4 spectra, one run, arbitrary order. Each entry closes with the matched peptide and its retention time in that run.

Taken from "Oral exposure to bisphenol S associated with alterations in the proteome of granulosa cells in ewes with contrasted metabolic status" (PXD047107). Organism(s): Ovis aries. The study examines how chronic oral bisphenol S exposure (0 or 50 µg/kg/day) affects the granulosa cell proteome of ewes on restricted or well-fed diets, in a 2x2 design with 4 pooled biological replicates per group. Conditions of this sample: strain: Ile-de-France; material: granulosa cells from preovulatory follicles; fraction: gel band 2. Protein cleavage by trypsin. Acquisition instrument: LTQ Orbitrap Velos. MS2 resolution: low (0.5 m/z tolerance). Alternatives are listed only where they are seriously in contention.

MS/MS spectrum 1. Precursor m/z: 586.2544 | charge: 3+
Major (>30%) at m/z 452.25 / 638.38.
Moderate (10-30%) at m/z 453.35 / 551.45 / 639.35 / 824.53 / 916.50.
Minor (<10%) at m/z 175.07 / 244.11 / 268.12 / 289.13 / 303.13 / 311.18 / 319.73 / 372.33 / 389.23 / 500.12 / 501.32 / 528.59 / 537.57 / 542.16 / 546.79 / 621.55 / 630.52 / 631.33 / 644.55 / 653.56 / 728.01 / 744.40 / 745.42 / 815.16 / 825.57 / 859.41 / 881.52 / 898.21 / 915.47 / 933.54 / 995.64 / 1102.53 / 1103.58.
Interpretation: QC[Propionamide]SKEDGGGWWYNR
Assignment confidence: 0.90
Matched peaks:
- 175.07: y1
- 289.13: y2
- 303.13: b2
- 319.73: y4^2+
- 372.33: b3-18
- 452.25: y3
- 453.35: y3 13C
- 551.45: b10-18^2+
- 638.38: y4
- 639.35: y4 13C
- 653.56: b11^2+
- 728.01: y12^2+
- 744.40: b6-18
- 745.42: b6-17
- 815.16: y13^2+
- 824.53: y5
- 825.57: y5 13C
- 859.41: b8-17
- 881.52: y6
- 915.47: b9-18
- 916.50: b9-17
- 933.54: b9
- 995.64: y8
- 1102.53: b10-17
- 1103.58: b10-17 13C
Eluted at 39.1 min

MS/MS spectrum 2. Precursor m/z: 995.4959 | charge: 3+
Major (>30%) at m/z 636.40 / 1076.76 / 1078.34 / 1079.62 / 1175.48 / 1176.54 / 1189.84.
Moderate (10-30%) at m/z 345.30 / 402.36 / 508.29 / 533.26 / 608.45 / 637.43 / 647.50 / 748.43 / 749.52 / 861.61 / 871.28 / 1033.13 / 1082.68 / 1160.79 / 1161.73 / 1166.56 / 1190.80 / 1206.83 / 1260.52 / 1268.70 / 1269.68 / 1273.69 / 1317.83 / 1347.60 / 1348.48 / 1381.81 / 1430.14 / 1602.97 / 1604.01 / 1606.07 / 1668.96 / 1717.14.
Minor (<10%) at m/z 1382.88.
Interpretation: KYC[Propionamide]GIPGEYWLGNDKISQLTNMGPTK
Assignment confidence: 0.85
Close rivals: none of these (prob. 0.15)
Matched peaks:
- 345.30: y3
- 402.36: y4
- 608.45: a5
- 636.40: b5
- 637.43: b5 13C
- 647.50: y6
- 748.43: y7
- 861.61: y8
- 1076.76: y10
- 1082.68: b9
- 1160.79: b20-18^2+
- 1175.48: y21^2+
- 1189.84: y11
- 1190.80: y11 13C
- 1260.52: y23^2+
- 1268.70: b10
- 1317.83: y12
- 1347.60: y24^2+
- 1381.81: b11
- 1382.88: b11 13C
- 1717.14: y16
Eluted at 72.8 min

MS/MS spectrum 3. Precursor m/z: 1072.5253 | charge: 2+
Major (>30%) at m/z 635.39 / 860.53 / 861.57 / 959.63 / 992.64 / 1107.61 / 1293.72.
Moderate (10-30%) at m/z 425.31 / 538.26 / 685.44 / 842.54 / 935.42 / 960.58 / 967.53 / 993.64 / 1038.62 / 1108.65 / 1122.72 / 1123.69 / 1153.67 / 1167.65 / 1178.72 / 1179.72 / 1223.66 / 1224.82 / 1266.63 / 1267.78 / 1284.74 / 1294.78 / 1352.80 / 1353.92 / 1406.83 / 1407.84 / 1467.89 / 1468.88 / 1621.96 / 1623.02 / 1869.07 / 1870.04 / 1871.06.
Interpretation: FSDLTLDETYVPKPFDEK
Assignment confidence: 0.99
Matched peaks:
- 538.26: y4
- 635.39: y5
- 842.54: y7-18
- 860.53: y7
- 861.57: y7 13C
- 959.63: y8
- 960.58: y8 13C
- 1122.72: y9
- 1167.65: b10-18
- 1223.66: y10
- 1224.82: y10 13C
- 1266.63: b11-18
- 1267.78: b11-18 13C
- 1284.74: b11
- 1352.80: y11
- 1353.92: y11 13C
- 1467.89: y12
- 1468.88: y12 13C
- 1869.07: b16
- 1870.04: b16 13C
Eluted at 74.1 min

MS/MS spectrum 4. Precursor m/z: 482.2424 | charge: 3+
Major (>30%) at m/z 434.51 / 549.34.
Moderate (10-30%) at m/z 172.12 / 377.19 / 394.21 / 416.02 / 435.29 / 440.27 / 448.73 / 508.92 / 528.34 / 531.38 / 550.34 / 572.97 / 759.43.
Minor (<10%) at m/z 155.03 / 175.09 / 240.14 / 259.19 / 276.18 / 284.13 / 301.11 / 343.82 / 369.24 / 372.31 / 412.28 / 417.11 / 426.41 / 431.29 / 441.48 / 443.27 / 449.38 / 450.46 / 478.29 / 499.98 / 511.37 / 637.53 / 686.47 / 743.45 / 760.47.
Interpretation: GNEKVSSGHATTTR
Assignment confidence: 0.99
Matched peaks:
- 155.03: b2-17
- 172.12: b2
- 175.09: y1
- 259.19: y2-17
- 276.18: y2
- 284.13: b3-17
- 301.11: b3
- 343.82: y6^2+
- 372.31: y7^2+
- 377.19: y3
- 412.28: b4-17
- 416.02: y8^2+
- 448.73: b9^2+
- 450.46: y9-18^2+
- 478.29: y4
- 508.92: y10^2+
- 511.37: b5-17
- 528.34: b5
- 531.38: y5-18
- 549.34: y5
- 550.34: y5 13C
- 572.97: y11^2+
- 637.53: y12^2+
- 686.47: y6
- 743.45: y7
- 759.43: b8
- 760.47: b8 13C
Eluted at 25.4 min